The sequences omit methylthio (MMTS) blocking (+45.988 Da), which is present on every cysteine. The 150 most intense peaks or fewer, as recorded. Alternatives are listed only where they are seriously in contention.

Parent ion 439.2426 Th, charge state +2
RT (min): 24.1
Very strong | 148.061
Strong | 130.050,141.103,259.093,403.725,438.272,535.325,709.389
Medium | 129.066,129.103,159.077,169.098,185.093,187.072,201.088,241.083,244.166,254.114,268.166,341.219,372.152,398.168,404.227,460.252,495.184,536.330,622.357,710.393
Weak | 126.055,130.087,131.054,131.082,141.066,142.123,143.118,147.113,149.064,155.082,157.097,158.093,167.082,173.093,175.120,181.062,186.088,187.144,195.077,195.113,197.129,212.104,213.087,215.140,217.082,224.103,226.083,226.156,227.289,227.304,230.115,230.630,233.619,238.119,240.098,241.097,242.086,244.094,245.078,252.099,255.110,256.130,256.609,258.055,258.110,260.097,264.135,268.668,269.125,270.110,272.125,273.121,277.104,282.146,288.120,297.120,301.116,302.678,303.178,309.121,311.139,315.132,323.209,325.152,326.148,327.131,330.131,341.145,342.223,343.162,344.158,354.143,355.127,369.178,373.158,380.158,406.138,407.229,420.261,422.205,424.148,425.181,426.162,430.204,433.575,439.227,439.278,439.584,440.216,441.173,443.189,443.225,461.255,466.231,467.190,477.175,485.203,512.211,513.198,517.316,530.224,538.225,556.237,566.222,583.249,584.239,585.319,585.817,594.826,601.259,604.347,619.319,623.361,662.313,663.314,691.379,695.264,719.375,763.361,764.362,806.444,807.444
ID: APSSPPPPK
Confidence in the match: 99%
Mods: none | Elemental formula: C40H64N10O12 | Precursor mass error: +0.1 ppm | Explained intensity: 38% | Backbone bonds with an ion: 7 of 8 | Neutral mass: 876.471 Da
Interpreted peaks:
ion	m/z
y5	535.325
y7	709.389
y8++	403.725
a2	141.103
y3	341.219
b2	169.098
y6	622.357
y8++ M+1	404.227
y2	244.166
y7 M+1	710.393
y1-H2O	129.103
y5 M+1	536.330
y5++	268.166
internal PSS-H2O	254.114
y1	147.113
y8	806.444
y6-H2O++	302.678
b4-H2O	325.152
internal PSS	272.125
internal PSSPP	466.231
y6 M+1	623.361
b3-H2O	238.119
y6-H2O++ M+1	303.178
y3-H2O	323.209
internal PSSP	369.178
y3 M+1	342.223
y7-H2O	691.379
y1-NH3	130.087
y2-H2O	226.156
y6-H2O	604.347
b4	343.162
b5-H2O	422.205
internal SPP	282.146
b3	256.130
y4-H2O	420.261
y8 M+1	807.444
y5++ M+1	268.668
internal SPP-H2O	264.135

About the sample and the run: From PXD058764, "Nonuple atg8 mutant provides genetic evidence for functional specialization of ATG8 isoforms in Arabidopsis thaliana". Species of origin: Arabidopsis thaliana. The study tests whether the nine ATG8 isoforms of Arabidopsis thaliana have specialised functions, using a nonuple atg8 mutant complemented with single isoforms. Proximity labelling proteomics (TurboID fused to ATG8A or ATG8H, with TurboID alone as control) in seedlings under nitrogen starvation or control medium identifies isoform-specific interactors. Sample details: strain: Col-0; material: seedlings, 7-day-old; extract: streptavidin pull-down of biotinylated proteins, on-bead trypsin digest. Protein digestion was performed with trypsin. The instrument in this experiment was Orbitrap Exploris 480; ions were fragmented by HCD.